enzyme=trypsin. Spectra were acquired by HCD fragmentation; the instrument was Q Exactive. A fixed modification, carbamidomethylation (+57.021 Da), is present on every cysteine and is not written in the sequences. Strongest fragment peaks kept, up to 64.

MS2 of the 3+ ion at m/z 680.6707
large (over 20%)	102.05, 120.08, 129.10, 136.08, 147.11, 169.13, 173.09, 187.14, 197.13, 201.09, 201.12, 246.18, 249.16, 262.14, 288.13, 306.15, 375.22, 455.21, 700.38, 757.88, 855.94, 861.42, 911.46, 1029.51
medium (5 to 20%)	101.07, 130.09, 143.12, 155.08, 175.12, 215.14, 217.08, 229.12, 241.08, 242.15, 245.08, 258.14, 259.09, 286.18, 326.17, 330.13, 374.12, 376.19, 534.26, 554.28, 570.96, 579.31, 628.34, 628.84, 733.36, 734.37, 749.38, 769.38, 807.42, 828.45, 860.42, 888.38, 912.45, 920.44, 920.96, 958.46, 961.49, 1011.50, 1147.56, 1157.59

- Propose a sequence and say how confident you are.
  AEEPVEEVKAEEPVEEVK, very strong, 99%

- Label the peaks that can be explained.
  * 102.05 = immonium E
* 129.10 = y1-H2O
* 130.09 = y1-NH3
* 147.11 = y1
* 169.13 = internal PV-CO
* 173.09 = a2
* 197.13 = internal PV
* 201.09 = b2
* 201.12 = internal VE-CO
* 229.12 = internal VE
* 241.08 = internal EE-H2O
* 246.18 = y2
* 259.09 = internal EE
* 326.17 = internal EPV
* 330.13 = b3
* 375.22 = y3
* 455.21 = internal EEPV
* 554.28 = internal PVEEV
* 570.96 = y15+++
* 579.31 = y10++
* 628.84 = y11++
* 700.38 = y6
* 749.38 = y13-NH3++
* 757.88 = y13++
* 807.42 = y14++
* 855.94 = y15++
* 911.46 = y16-H2O++
* 958.46 = y8
* 1011.50 = b9
* 1029.51 = y9
* 1157.59 = y10